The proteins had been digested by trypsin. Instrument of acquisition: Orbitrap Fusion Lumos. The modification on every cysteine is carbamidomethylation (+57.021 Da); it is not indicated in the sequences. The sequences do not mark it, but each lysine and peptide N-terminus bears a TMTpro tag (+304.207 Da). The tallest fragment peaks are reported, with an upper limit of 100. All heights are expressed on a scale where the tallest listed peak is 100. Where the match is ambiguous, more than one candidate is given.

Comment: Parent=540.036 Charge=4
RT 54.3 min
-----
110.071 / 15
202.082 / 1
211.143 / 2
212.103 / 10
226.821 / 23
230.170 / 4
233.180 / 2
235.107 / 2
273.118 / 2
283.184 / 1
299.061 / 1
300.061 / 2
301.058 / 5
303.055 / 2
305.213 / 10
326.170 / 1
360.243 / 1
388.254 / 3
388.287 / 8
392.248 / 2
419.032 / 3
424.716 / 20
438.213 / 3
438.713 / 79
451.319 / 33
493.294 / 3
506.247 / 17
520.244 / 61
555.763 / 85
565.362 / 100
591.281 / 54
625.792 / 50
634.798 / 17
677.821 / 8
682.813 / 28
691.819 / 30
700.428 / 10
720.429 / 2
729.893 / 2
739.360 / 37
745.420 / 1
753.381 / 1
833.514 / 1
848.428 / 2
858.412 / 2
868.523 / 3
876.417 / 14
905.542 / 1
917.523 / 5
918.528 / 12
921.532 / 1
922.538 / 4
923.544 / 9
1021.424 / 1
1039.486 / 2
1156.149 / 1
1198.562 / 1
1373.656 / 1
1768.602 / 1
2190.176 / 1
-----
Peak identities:
* 451.319 = y1+
* 565.362 = y2+
* 283.184 = y2++
* 388.254 = y4++
* 392.248 = b1+
* 493.294 = b2+
* 739.360 = b4+
* 876.417 = b5+
* 438.713 = b5++
* 1039.486 = b6+
* 520.244 = b6++
* 555.763 = b7++
* 591.281 = b8++
* 634.798 = b9++
* 691.819 = b10++
* 858.412 = b5-H2O+
* 625.792 = b9-H2O++
* 682.813 = b10-H2O++
* 848.428 = a5+
* 202.082 = int. SN
* 211.143 = int. PL
* 212.103 = int. NP
* 235.107 = int. YA
* 273.118 = int. ASN
* 110.071 = immonium H
* 305.213 = cleaved tag
Candidates:
* STMDHYAASNPLNK - 0.99
Chemical formula: C81[13C]14H151N21[15N]4O29S | Calculated mass: 2156.1181 Da | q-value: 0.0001 | Order not fixed by the main ion series: M3-D4, P11-L12